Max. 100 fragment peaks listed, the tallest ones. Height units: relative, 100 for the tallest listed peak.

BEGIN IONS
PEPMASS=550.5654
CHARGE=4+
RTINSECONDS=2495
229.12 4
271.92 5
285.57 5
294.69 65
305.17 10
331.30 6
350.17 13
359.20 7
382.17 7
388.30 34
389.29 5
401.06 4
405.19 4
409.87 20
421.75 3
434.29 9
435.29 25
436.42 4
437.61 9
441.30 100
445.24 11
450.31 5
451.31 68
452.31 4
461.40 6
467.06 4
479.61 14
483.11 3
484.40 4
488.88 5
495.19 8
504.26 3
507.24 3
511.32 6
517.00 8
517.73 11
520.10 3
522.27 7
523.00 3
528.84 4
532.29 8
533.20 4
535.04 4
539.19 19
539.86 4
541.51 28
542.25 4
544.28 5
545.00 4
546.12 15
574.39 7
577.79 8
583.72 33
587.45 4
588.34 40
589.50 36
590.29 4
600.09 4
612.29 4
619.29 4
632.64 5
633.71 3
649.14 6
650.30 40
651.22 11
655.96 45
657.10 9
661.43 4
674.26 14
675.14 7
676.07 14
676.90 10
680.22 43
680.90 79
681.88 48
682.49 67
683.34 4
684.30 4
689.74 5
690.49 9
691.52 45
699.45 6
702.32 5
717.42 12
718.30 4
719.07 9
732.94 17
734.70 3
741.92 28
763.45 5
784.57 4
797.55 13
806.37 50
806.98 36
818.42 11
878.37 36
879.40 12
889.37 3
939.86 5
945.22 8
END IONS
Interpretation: [TMTpro]-ESEIDK[TMTpro]ATEHK[TMTpro]
Assignment confidence: near certain, 99%
PTMs: a TMTpro tag on the N-terminus, a TMTpro tag on K6 and a TMTpro tag on K11
Molecular formula: C77[13C]21H162N18[15N]6O31
Monoisotopic mass: 2198.2364 Da
Intensity explained: 49%
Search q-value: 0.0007
From protein: Oxysterol-binding protein-related protein 11 (OSBPL11, Q9BXB4)
Location: 687-697
Organism: Homo sapiens
Order not shown by the fragments: E1-E3
Identified fragments: y2++ 294.69 | y4++ 409.87 | b1+ or y1-NH3+ 434.29 | y6+++ 441.30 | y5++ 445.24 | y1+ 451.31 | y1+ 13C 452.31 | prec-H2O++++ 546.12 | y2+ 588.34 | b3+ 650.30 | b3+ 13C 651.22 | b6++ 655.96 | b7-H2O++ 682.49 | b7++ 691.52 | y3+ 717.42 | y3+ 13C 718.30 | y7++ 719.07 | b8-H2O++ 732.94 | b8++ 741.92 | b4+ 763.45 | b9-H2O++ 797.55 | b9++ 806.37 | y4+ 818.42 | b5+ 878.37 | b5+ 13C 879.40

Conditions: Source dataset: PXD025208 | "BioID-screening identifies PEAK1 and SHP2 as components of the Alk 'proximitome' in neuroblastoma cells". The biological source of the sample is Homo sapiens. Sample conditions: strain: neuroblastoma cell line expressing inducible ALK-BirA*; material: cells; extract: streptavidin pull-down of biotinylated proteins. Enzymatic digestion was performed using trypsin. Instrument: Orbitrap Fusion Lumos, CID. Expect fragment mass errors of up to 0.5 m/z.